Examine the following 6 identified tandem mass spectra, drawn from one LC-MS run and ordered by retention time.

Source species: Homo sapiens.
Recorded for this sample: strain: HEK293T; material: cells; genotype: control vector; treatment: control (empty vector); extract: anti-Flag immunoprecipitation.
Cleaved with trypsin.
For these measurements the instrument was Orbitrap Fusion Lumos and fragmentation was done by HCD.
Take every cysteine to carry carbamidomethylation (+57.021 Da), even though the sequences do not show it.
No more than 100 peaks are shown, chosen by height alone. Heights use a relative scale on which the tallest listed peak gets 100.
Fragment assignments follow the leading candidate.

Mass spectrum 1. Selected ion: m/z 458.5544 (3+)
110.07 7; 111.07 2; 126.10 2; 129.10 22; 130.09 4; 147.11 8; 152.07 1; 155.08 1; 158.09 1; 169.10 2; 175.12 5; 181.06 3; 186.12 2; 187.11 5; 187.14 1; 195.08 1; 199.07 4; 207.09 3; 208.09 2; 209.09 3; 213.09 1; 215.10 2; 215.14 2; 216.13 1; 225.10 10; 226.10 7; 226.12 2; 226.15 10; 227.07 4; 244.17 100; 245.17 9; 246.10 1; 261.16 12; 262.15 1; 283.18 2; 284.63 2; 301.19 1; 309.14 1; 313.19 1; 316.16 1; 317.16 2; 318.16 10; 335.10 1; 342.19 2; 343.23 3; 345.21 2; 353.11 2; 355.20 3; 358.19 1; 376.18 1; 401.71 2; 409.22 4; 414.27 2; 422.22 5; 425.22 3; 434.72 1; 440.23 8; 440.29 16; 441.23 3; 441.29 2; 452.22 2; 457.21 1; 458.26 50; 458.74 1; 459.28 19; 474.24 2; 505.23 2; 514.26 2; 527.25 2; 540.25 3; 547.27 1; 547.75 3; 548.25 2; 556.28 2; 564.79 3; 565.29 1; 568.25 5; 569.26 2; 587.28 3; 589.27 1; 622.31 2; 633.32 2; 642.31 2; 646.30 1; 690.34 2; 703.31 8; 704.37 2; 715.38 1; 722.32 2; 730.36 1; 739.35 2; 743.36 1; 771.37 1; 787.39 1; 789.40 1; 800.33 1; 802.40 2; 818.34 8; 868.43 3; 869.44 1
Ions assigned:
175.12,y1 +R
587.28,y12 2+
355.20,b4
556.28,b7 +GGS
158.09,y1-NH3
703.31,y6-H2O
Peptide candidates:
1. VTGPGGSPCLGSER (confidence 0.90)

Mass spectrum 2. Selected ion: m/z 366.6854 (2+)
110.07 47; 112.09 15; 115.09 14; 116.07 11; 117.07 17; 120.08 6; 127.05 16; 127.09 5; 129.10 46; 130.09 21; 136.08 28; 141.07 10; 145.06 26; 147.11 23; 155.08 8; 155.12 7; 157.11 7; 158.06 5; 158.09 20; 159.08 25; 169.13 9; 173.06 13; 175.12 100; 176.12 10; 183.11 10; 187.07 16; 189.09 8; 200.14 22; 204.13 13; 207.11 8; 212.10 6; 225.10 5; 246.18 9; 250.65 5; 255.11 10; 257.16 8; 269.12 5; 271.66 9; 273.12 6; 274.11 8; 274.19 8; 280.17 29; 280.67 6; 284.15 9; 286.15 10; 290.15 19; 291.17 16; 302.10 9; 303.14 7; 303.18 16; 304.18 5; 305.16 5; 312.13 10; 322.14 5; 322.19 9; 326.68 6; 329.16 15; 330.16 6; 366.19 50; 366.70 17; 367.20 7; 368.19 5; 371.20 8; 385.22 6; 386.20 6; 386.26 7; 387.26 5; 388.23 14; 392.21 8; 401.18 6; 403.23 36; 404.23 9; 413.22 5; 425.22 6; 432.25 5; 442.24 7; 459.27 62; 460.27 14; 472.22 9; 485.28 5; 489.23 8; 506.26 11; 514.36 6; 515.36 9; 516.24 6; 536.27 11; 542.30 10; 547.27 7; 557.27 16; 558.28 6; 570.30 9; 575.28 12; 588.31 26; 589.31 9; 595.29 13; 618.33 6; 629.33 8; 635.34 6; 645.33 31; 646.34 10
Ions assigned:
175.12,y1 +R
274.19,y2 +V
388.23,y3 +N
459.27,y4 +A
588.31,y5 +E
645.33,y6 +G
145.06,b2 +SG
274.11,b3 +E
157.11,y1-H2O
158.09,y1-NH3
257.16,y2-NH3
371.20,y3-NH3
442.24,y4-NH3
570.30,y5-H2O
127.05,b2-H2O
117.07,a2
112.09,imm. R-NH3
176.12,y1 isotope
460.27,y4 isotope
589.31,y5 isotope
646.34,y6 isotope
Peptide candidates:
1. SGEANVR (confidence 0.99)

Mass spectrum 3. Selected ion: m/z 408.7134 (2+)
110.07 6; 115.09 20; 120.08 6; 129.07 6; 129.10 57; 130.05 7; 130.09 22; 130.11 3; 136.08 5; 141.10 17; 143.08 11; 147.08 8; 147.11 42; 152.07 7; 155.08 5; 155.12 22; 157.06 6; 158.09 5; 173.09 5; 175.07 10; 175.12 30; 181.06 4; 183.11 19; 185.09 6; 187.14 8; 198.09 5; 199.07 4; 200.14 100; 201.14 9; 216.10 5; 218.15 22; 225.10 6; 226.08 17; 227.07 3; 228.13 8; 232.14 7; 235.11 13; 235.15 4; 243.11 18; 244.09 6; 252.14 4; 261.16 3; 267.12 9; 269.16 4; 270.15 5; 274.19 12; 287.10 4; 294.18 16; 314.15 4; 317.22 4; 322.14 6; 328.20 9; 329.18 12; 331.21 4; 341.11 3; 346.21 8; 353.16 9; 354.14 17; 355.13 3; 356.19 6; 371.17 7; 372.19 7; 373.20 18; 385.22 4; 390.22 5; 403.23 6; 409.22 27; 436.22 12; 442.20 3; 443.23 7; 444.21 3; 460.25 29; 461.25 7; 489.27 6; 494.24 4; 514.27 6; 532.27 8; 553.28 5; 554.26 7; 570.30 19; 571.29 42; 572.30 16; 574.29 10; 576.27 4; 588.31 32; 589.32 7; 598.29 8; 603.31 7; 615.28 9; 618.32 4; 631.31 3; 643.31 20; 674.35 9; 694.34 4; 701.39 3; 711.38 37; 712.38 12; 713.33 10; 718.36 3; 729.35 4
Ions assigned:
147.11,y1 +K
218.15,y2 +A
317.22,y3 +V
489.27,y5 +GD
603.31,y6 +N
674.35,y7 +A
373.20,y8 2+ +A
143.08,b2 +AA
129.10,y1-H2O
130.09,y1-NH3
200.14,y2-H2O
115.09,a2
130.11,y1-H2O isotope
201.14,y2-H2O isotope
Peptide candidates:
1. AAANGDVAK (confidence 0.90)

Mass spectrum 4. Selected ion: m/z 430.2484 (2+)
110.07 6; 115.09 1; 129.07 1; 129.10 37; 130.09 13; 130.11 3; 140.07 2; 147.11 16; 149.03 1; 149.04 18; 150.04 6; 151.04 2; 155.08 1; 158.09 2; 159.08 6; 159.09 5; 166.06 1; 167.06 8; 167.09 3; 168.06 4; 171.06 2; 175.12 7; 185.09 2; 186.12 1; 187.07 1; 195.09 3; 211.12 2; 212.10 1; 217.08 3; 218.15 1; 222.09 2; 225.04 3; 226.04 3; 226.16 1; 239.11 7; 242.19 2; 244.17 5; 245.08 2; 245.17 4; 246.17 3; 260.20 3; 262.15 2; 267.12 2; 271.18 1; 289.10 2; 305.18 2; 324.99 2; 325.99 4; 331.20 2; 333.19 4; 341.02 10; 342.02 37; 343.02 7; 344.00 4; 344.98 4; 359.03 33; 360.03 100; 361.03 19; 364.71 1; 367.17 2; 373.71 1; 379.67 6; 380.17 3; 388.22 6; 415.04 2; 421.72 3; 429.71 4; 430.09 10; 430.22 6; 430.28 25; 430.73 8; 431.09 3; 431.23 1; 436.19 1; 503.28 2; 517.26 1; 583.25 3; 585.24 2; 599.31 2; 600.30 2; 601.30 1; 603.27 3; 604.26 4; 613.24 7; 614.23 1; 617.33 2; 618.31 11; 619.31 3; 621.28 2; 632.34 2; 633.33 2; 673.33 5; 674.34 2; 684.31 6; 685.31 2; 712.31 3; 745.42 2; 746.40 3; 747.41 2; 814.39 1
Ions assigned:
147.11,y1 +K
331.20,y3 +PS
388.22,y4 +G
517.26,y5 +E
618.31,y6 +T
746.40,y7 +K
373.71,y7 2+
242.19,b2 +LK
129.10,y1-H2O
130.09,y1-NH3
600.30,y6-H2O
130.11,y1-H2O isotope
601.30,y6-H2O isotope
619.31,y6 isotope
747.41,y7 isotope
Peptide candidates:
1. LKTEGPSK (confidence 0.90)

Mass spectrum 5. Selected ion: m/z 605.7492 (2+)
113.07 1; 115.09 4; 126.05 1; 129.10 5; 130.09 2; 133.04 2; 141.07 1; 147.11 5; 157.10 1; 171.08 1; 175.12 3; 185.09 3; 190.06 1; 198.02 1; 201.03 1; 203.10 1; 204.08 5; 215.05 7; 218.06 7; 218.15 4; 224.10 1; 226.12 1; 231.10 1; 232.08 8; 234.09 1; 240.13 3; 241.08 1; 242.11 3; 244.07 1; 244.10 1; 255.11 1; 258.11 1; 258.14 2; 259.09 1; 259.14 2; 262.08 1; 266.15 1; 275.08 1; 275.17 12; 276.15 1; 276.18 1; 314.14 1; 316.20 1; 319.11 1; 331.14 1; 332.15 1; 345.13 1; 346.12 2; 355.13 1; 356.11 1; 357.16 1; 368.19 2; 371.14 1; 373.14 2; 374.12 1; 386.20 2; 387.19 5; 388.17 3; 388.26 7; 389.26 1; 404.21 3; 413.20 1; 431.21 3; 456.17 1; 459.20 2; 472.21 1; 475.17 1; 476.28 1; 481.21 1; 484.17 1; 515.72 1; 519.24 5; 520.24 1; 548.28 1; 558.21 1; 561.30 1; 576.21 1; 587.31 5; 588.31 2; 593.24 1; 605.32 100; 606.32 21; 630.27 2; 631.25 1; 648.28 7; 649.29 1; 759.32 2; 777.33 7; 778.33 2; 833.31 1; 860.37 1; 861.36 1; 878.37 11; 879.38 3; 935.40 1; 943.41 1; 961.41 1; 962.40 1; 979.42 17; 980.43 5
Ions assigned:
147.11,y1 +K
276.15,y2 +E
404.21,y3 +Q
519.24,y4 +D
648.28,y5 +E
777.33,y6 +E
878.37,y7 +T
979.42,y8 +T
232.08,b2 +AC
129.10,y1-H2O
130.09,y1-NH3
258.14,y2-H2O
386.20,y3-H2O
387.19,y3-NH3
630.27,y5-H2O
759.32,y6-H2O
860.37,y7-H2O
961.41,y8-H2O
962.40,y8-NH3
481.21,y8-H2O 2+
204.08,a2
185.09,internal-TT-H2O
203.10,internal-TT
231.10,internal-TE
234.09,internal-CT-CO
241.08,internal-EE-H2O
244.07,internal-CT-H2O
244.10,internal-DQ
258.11,internal-QE
259.09,internal-EE
262.08,internal-CT
314.14,internal-TTE-H2O
332.15,internal-TTE
355.13,internal-EDQ-H2O
356.11,internal-EED-H2O
373.14,internal-EDQ
374.12,internal-EED
133.04,imm. C(cam)
649.29,y5 isotope
778.33,y6 isotope
879.38,y7 isotope
980.43,y8 isotope
Peptide candidates:
1. ACTTEEDQEK (confidence 0.99)

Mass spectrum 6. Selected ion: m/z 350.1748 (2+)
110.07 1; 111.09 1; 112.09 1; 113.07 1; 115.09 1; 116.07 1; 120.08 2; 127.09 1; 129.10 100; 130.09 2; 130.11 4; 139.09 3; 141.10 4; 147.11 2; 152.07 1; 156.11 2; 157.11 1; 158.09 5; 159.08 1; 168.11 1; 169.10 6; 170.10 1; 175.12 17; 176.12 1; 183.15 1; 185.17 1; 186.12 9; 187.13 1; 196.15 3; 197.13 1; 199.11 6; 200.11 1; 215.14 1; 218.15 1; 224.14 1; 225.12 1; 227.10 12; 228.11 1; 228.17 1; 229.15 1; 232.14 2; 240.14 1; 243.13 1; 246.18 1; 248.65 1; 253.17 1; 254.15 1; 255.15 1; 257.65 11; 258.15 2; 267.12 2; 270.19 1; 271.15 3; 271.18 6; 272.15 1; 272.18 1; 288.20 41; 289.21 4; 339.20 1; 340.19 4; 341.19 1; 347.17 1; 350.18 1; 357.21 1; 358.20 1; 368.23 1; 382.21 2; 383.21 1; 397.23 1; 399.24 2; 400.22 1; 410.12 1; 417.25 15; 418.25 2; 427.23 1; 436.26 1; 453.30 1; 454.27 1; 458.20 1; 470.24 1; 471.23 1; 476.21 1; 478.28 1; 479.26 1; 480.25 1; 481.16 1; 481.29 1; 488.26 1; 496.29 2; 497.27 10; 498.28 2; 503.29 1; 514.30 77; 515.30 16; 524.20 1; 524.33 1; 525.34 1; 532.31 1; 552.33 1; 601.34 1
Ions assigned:
175.12,y1 +R
232.14,y2 +G
347.17,y3 +D
169.10,b2 +AP
157.11,y1-H2O
158.09,y1-NH3
141.10,a2
350.18,p 2+
112.09,imm. R-NH3
170.10,b2 isotope
176.12,y1 isotope
Peptide candidates:
1. APPSDGR (confidence 0.85)